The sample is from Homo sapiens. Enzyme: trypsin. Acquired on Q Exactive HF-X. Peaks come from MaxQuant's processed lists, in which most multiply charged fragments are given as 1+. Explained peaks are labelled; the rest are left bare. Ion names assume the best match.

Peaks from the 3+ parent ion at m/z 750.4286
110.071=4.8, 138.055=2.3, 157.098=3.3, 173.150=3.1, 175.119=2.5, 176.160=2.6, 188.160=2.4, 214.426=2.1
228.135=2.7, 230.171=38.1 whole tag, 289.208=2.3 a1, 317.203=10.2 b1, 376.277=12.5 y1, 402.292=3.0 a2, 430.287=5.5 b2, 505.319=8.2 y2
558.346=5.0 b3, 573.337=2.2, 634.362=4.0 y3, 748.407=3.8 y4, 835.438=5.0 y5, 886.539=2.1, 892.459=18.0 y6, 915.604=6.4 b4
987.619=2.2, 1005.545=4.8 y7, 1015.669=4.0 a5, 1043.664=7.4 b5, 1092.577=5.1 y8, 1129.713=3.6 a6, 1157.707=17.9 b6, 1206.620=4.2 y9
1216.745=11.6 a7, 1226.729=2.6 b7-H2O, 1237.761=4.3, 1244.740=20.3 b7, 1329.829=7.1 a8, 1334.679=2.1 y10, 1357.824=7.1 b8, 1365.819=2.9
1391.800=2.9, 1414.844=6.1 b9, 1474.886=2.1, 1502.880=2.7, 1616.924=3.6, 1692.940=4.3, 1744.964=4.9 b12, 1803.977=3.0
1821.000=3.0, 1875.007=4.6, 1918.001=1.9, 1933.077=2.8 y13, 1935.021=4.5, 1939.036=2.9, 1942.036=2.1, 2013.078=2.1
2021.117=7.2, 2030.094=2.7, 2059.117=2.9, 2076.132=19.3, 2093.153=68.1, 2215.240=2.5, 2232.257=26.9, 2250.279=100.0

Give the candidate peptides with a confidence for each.
#1 (tmt)-SIQK(tmt)QNSLGSNEEK(tmt), 0.99